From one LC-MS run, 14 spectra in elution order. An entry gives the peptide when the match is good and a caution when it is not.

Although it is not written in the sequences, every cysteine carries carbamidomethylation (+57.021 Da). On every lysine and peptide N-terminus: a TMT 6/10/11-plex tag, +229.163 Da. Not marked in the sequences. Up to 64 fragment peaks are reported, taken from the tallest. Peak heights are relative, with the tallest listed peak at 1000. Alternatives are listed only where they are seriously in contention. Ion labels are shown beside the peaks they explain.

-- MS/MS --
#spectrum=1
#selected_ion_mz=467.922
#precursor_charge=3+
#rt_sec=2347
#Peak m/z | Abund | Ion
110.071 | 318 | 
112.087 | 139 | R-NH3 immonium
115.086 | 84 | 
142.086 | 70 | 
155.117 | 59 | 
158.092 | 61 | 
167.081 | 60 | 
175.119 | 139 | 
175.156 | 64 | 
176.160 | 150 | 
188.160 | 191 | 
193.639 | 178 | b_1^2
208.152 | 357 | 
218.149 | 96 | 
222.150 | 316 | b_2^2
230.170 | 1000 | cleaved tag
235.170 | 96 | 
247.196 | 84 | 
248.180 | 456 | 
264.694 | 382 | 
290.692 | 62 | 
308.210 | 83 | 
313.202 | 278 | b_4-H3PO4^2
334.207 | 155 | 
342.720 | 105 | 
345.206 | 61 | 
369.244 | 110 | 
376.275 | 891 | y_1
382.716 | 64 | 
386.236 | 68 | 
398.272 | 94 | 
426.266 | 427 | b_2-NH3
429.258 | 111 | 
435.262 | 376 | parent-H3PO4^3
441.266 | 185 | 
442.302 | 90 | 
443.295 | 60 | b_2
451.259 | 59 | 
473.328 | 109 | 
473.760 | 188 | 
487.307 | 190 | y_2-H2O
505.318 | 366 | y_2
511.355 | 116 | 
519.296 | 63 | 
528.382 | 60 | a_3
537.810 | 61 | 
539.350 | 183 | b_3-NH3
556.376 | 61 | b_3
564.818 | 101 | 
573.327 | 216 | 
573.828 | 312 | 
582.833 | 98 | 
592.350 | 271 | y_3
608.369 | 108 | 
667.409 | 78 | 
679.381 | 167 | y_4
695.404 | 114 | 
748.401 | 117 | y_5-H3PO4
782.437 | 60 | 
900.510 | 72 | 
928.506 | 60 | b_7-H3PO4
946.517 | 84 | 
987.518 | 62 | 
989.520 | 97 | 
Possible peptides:
1) RGLS(+79.97)SSEK 0.99
Matched intensity: 47%
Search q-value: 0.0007
From protein: ZZ-type zinc finger-containing protein 3 (ZZZ3, Q8IYH5)

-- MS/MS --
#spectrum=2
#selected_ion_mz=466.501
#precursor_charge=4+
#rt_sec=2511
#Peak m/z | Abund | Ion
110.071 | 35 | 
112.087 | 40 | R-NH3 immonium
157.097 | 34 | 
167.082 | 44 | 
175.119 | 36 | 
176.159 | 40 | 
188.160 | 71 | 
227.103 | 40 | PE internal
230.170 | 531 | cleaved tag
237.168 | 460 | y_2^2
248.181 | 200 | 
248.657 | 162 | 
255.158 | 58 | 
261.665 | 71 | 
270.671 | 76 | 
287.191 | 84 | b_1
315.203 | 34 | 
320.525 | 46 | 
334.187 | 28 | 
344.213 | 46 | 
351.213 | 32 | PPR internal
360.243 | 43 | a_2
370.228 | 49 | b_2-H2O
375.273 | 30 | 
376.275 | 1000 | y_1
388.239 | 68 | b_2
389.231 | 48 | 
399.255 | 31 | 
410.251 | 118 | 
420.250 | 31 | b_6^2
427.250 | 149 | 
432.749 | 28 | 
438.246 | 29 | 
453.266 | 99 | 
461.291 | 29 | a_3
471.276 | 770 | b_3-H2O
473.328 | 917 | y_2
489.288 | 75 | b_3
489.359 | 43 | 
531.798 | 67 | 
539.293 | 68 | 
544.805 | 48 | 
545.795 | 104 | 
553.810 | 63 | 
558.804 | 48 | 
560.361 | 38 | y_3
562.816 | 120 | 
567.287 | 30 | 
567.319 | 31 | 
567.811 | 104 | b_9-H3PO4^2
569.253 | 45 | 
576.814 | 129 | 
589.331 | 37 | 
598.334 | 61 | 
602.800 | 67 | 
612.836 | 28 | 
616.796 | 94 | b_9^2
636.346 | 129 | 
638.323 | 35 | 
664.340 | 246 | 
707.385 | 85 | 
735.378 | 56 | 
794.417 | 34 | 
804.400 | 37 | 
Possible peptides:
1) GTTPPRS(+79.97)PEASPK 0.75
2) GTTPPRSPEAS(+79.97)PK 0.10
3) GTT(+79.97)PPRSPEASPK 0.10
The fragments leave the site open.
From protein: Junctophilin-1 (JPH1, Q9HDC5)

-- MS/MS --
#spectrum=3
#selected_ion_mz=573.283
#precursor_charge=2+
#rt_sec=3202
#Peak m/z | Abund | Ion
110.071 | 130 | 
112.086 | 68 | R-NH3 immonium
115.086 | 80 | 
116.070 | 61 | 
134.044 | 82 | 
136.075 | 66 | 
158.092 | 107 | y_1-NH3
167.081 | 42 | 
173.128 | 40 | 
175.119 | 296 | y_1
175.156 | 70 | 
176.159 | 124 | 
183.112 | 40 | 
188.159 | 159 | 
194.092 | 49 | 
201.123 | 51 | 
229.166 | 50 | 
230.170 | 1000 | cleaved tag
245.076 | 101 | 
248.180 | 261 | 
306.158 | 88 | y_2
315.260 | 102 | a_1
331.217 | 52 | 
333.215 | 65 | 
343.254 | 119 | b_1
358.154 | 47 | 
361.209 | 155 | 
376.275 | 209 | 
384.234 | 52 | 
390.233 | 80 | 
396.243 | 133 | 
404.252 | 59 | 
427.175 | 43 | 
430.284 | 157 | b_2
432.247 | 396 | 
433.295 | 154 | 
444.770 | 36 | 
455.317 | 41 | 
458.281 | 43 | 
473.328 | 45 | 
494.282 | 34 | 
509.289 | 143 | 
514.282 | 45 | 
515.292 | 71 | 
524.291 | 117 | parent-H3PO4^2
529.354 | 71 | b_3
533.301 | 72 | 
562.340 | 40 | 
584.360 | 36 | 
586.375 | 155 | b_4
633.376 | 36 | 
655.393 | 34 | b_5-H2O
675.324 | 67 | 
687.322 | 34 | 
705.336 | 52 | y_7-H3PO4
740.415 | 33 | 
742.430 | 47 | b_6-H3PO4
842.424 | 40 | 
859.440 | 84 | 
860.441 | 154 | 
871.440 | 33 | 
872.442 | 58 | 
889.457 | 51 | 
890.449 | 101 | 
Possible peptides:
1) LSVGSS(+79.97)MR 0.50
2) LSVGS(+79.97)SMR 0.45
The fragments leave the site open.
From protein: Large neutral amino acids transporter small subunit 4 (SLC43A2, Q8N370)

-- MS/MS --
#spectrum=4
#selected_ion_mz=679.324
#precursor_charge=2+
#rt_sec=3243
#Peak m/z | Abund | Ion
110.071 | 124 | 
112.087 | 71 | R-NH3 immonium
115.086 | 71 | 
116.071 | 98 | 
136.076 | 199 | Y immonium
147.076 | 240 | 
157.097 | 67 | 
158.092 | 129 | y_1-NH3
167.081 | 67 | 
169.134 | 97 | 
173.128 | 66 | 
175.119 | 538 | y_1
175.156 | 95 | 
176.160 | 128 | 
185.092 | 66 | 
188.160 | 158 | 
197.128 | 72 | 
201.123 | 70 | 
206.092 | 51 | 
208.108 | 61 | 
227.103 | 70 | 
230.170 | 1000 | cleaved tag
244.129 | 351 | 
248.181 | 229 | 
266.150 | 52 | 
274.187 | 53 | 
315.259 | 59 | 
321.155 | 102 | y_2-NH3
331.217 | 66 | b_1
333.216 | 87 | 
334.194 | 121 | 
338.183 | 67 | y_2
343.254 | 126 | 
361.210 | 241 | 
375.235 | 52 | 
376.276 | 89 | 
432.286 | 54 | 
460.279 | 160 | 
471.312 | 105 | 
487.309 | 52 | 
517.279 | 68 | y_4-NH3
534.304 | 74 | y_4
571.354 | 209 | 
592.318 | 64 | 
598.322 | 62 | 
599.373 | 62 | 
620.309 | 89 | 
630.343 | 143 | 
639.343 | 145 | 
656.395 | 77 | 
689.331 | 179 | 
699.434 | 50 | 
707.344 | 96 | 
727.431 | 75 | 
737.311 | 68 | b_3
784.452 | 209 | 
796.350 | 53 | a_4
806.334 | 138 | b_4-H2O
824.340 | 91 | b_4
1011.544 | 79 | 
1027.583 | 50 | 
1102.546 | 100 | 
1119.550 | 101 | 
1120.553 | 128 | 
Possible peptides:
1) TY(+79.97)YSPVYR 0.65
2) TYY(+79.97)SPVYR 0.35
The fragments leave the site open.
From protein: Plakophilin-4 (PKP4, Q99569)

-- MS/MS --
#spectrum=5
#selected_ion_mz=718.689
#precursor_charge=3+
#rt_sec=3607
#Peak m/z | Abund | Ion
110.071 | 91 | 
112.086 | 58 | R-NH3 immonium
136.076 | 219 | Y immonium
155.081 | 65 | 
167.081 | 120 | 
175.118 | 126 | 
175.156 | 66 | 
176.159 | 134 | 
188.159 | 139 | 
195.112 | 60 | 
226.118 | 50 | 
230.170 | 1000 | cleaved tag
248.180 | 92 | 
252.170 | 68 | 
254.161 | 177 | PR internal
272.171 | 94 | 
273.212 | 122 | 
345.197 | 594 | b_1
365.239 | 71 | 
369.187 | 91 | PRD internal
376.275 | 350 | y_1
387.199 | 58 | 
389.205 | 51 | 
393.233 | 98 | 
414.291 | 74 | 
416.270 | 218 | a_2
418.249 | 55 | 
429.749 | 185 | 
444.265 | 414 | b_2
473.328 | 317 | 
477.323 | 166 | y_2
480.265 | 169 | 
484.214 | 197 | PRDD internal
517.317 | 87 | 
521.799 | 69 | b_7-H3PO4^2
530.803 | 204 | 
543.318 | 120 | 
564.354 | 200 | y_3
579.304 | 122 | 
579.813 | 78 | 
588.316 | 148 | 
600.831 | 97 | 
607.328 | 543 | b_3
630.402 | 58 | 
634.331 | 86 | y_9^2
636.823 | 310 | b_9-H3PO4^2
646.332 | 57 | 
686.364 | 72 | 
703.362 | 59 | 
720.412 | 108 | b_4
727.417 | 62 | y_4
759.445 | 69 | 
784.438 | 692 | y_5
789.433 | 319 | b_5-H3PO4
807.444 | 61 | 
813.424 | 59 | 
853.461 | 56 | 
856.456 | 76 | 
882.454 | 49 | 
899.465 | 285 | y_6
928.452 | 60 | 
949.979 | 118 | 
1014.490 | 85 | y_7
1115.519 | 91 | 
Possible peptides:
1) DVYLS(+79.97)PRDDGYSTK 0.99
Matched intensity: 61%

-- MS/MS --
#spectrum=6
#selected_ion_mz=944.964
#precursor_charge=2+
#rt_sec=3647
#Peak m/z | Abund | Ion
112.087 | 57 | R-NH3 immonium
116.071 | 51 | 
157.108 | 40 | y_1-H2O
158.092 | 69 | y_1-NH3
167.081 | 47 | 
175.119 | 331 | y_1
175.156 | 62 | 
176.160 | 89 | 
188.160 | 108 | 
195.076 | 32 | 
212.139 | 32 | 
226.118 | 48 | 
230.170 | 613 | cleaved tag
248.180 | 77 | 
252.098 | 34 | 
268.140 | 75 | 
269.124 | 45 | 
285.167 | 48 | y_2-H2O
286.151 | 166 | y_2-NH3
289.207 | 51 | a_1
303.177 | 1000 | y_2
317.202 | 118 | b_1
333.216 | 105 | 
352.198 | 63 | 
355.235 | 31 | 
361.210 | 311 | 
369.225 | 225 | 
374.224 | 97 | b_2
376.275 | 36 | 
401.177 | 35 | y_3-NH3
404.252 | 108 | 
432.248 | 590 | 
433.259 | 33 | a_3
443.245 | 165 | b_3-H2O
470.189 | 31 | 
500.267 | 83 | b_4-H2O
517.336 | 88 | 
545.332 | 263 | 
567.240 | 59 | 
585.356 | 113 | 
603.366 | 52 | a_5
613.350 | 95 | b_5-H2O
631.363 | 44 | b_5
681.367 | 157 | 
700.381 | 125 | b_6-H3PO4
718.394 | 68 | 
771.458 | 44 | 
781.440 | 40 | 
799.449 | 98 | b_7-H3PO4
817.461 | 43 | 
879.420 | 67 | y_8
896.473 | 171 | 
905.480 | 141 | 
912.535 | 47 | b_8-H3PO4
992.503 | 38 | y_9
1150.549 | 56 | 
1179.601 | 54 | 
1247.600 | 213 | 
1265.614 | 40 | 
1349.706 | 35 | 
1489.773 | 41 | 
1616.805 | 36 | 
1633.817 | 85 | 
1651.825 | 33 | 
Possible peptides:
1) SGSGIS(+79.97)VISSTSVDQR 0.60
2) SGS(+79.97)GISVISSTSVDQR 0.35
The fragments leave the site open.
From protein: Intersectin-1 (ITSN1, Q15811)

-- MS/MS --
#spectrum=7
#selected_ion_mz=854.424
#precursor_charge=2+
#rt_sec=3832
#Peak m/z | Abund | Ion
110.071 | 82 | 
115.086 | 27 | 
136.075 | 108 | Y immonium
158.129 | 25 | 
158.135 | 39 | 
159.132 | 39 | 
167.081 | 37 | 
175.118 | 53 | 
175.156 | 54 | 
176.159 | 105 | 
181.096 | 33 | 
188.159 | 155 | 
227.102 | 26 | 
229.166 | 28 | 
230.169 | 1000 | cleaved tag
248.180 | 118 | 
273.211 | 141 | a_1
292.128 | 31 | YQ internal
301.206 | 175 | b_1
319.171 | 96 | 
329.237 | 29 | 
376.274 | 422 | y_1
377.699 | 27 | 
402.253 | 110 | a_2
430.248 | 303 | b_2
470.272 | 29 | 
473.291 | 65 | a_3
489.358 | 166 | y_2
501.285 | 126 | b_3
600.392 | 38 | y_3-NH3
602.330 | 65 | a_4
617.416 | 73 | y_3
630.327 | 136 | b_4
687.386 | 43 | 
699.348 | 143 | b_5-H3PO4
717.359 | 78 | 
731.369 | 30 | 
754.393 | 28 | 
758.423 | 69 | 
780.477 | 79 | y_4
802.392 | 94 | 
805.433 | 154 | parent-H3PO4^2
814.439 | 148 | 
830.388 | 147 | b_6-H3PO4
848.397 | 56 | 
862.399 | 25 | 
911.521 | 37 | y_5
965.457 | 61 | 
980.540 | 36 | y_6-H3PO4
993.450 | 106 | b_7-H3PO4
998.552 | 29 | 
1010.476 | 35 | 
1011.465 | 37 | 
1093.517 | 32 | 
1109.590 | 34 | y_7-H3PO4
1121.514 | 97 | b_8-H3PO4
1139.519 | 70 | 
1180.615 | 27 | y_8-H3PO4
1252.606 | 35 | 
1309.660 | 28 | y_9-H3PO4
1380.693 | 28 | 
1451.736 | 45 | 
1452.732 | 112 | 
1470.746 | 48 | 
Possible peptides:
1) AEAES(+79.97)MYQIK 0.99
Matched intensity: 65%
From protein: Keratin, type II cytoskeletal 8 (KRT8, P05787)

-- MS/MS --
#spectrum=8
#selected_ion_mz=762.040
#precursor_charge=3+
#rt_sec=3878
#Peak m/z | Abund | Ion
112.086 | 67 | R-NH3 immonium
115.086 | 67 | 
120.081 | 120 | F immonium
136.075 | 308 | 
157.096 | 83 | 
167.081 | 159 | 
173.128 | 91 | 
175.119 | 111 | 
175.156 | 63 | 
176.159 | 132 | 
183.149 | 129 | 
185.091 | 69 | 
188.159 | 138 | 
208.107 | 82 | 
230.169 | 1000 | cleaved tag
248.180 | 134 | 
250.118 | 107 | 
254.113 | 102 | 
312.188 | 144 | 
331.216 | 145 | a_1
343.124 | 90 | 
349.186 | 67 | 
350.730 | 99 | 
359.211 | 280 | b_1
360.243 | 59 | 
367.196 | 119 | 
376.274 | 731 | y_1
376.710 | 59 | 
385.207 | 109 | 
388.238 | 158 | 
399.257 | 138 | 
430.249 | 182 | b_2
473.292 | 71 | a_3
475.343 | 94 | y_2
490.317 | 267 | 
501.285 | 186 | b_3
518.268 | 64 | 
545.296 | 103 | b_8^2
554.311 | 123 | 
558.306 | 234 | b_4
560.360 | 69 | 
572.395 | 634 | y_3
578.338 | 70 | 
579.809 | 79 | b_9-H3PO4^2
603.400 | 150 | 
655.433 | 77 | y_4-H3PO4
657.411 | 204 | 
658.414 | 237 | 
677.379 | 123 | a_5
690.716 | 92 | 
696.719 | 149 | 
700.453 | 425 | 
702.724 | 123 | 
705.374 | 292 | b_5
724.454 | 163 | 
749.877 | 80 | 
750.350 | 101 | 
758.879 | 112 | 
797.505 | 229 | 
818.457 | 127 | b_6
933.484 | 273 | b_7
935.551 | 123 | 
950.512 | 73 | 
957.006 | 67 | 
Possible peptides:
1) EAAGFLDRS(+79.97)TSST(+79.97)PVK 0.45
2) EAAGFLDRSTSS(+79.97)T(+79.97)PVK 0.20
3) EAAGFLDRSTS(+79.97)ST(+79.97)PVK 0.10
4) EAAGFLDRST(+79.97)SST(+79.97)PVK 0.10
The fragments leave the site open.
From protein: Cysteine-rich protein 2-binding protein (KAT14, Q9H8E8)

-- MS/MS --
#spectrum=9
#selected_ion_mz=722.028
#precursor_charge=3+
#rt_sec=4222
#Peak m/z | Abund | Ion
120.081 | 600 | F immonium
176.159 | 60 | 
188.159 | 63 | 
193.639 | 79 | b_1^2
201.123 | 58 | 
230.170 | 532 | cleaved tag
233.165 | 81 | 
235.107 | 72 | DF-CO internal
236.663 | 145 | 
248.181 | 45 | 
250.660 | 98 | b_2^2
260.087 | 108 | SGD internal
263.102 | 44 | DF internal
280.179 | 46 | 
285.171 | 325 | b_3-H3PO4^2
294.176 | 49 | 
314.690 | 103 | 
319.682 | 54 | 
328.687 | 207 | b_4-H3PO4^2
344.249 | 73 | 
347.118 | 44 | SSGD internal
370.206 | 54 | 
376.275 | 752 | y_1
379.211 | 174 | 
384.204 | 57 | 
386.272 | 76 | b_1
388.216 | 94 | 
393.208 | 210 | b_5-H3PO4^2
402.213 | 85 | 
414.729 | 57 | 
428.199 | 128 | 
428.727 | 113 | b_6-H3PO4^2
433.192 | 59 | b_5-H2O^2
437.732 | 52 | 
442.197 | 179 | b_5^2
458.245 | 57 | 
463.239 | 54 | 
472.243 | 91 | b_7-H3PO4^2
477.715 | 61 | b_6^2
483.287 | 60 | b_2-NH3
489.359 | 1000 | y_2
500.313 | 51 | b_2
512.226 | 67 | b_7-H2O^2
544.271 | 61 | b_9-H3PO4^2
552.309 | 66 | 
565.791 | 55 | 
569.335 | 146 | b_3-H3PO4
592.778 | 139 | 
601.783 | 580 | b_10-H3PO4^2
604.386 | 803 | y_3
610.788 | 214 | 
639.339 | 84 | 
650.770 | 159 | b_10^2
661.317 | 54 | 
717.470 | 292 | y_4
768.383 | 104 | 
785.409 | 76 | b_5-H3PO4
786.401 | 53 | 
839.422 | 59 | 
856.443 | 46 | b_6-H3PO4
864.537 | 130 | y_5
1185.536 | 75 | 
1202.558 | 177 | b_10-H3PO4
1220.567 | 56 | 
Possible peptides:
1) RNS(+79.97)SEASSGDFLDLK 0.85
2) RNSS(+79.97)EASSGDFLDLK 0.15
The fragments leave the site open.
Matched intensity: 74%
From protein: Jupiter microtubule associated homolog 1 (JPT1, Q9UK76)

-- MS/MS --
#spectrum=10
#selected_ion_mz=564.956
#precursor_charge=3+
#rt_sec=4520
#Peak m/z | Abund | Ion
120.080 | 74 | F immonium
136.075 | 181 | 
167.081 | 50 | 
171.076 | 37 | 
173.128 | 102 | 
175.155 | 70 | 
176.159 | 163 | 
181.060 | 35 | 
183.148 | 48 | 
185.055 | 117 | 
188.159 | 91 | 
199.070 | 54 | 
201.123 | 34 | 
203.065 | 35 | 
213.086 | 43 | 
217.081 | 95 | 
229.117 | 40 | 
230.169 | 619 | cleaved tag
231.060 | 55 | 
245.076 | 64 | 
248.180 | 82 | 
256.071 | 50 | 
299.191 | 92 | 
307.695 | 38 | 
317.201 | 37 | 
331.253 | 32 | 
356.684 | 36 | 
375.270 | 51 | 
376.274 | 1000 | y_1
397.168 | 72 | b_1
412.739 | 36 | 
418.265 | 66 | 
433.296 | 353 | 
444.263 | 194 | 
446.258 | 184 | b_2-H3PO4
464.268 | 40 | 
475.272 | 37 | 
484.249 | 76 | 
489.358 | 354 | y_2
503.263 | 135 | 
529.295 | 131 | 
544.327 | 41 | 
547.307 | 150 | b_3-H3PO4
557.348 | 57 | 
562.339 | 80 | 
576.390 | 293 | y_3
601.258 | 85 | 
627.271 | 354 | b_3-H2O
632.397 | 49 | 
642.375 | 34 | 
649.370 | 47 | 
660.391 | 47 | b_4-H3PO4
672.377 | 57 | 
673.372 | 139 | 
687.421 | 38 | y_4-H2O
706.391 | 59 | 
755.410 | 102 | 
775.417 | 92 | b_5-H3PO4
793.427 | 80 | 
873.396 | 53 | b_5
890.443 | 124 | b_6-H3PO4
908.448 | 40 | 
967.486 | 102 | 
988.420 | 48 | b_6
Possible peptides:
1) S(+79.97)FTLDDESLK 0.50
2) SFT(+79.97)LDDESLK 0.45
The fragments leave the site open.
From protein: Proline and serine-rich protein 2 (PROSER2, Q86WR7)

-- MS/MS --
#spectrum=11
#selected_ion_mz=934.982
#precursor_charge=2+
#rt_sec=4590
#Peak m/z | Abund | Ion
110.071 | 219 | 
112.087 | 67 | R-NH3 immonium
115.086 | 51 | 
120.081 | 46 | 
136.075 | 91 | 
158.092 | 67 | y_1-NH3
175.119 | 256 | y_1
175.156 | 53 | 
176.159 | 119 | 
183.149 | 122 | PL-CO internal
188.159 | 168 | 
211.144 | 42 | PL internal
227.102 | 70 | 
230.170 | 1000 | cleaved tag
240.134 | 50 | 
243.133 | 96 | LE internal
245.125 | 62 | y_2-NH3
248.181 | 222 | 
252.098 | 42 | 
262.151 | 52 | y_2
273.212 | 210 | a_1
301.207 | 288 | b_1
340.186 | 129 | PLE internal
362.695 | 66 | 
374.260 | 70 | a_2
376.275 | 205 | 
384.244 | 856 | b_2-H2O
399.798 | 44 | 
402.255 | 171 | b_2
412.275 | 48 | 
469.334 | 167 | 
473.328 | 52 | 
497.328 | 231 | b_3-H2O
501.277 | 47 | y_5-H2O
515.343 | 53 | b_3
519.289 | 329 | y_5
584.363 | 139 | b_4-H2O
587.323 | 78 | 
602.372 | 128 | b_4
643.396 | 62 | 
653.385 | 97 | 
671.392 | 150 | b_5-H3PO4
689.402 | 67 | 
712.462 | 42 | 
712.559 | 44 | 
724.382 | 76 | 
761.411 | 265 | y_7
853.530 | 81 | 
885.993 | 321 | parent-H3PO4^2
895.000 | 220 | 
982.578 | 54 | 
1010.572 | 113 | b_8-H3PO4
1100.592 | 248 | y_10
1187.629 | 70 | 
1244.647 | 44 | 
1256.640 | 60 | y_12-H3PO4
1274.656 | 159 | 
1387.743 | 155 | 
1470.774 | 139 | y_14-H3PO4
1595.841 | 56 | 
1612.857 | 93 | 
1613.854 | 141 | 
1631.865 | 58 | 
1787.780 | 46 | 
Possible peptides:
1) ATISS(+79.97)PLELEGTVSR 0.45
2) AT(+79.97)ISSPLELEGTVSR 0.40
3) ATIS(+79.97)SPLELEGTVSR 0.10
The fragments leave the site open.
From protein: BLOC-1-related complex subunit 6 (BORCS6, Q96GS4)

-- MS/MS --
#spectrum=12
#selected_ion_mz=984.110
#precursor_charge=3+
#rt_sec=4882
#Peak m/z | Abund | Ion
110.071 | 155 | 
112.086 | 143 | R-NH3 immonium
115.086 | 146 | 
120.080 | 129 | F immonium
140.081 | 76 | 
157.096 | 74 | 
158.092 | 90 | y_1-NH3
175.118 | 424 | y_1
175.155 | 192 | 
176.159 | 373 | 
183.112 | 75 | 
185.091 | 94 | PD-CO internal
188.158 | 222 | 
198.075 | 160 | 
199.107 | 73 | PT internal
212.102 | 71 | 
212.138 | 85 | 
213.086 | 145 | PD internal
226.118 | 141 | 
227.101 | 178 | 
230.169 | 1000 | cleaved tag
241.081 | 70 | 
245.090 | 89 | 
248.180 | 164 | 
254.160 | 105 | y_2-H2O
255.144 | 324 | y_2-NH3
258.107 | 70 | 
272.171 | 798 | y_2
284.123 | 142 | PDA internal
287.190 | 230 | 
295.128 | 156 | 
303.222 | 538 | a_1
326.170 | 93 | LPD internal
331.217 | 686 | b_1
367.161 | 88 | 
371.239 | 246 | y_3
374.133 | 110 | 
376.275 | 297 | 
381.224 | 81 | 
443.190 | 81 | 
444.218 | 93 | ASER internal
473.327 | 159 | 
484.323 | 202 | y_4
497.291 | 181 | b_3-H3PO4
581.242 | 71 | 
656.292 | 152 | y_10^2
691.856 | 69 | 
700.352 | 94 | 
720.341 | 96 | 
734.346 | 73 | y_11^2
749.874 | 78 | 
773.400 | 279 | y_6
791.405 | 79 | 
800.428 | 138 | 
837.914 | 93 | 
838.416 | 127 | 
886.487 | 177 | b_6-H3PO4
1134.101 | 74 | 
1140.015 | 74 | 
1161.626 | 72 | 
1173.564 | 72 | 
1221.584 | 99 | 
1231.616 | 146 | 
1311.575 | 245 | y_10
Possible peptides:
1) TPS(+79.97)FELPDASERPPTY(+79.97)CELVPR 0.40
2) TPS(+79.97)FELPDASERPPT(+79.97)YCELVPR 0.15
3) TPSFELPDAS(+79.97)ERPPTY(+79.97)CELVPR 0.15
4) TPSFELPDAS(+79.97)ERPPT(+79.97)YCELVPR 0.10
The fragments leave the site open.
From protein: SH2 domain-containing protein 3A (SH2D3A, Q9BRG2)

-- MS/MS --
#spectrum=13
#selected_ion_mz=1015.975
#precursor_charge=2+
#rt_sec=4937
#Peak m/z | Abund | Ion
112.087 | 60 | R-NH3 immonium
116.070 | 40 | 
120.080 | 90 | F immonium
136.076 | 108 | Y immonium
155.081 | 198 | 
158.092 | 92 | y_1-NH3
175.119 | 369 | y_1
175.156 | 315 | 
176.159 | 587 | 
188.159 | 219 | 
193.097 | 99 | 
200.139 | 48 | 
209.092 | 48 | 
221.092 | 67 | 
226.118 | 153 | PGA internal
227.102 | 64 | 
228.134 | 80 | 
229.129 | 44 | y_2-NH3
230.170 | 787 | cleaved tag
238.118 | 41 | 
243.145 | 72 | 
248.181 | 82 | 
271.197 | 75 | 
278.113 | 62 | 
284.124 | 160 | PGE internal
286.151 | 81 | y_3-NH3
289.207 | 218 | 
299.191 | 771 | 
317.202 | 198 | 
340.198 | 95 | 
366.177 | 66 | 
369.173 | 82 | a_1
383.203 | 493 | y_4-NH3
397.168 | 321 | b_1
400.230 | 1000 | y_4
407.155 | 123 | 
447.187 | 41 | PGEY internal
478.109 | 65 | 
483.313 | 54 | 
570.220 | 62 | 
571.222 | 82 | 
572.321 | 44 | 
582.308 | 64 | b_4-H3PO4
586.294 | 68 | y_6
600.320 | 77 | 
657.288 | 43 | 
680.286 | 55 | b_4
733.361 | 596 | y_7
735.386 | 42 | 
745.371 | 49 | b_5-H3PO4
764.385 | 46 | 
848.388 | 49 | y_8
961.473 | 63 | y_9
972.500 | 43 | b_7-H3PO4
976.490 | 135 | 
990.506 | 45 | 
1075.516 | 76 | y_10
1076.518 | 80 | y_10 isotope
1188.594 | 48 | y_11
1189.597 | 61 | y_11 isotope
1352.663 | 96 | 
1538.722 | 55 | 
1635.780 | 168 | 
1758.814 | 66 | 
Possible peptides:
1) S(+79.97)PGEYINIDFGEPGAR 0.99
Matched intensity: 52%
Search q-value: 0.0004
From protein: Insulin receptor substrate 2 (IRS2, Q9Y4H2)

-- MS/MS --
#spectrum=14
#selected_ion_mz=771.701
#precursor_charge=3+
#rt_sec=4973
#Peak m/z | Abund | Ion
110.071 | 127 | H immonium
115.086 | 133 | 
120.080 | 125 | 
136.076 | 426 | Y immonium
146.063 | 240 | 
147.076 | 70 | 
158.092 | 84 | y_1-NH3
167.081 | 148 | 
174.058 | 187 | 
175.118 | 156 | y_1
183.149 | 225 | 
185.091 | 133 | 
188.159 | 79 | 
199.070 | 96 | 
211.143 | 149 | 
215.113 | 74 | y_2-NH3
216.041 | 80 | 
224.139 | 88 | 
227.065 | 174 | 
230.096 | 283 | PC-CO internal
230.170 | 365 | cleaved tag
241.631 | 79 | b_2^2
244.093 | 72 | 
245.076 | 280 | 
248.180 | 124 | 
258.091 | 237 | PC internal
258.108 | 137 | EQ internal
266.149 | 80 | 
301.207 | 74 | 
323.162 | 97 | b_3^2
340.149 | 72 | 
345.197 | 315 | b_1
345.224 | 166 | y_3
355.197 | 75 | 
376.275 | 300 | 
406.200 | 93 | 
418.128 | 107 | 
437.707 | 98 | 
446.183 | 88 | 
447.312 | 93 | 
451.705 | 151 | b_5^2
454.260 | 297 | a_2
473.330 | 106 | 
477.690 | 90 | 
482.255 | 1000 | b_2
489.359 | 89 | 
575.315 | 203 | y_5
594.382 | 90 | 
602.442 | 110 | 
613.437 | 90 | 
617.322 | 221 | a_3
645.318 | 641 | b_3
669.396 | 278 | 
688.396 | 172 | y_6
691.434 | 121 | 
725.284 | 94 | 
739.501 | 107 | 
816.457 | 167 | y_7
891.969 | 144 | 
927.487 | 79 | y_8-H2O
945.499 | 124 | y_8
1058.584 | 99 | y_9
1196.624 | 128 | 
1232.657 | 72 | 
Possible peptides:
1) DHYPCVSS(+79.97)LEQLTELGR 0.55
2) DHYPCVS(+79.97)SLEQLTELGR 0.40
The fragments leave the site open.
From protein: Cytoskeleton-associated protein 2 (CKAP2, Q8WWK9)

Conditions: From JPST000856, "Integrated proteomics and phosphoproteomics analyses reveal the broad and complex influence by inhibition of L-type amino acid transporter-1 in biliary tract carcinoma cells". Species: Homo sapiens. Sample conditions: strain: KKU-213; material: biliary tract cancer cells; extract: IMAC phosphopeptide enrichment. Enzymatic digestion was performed using trypsin. Instrument: Q Exactive.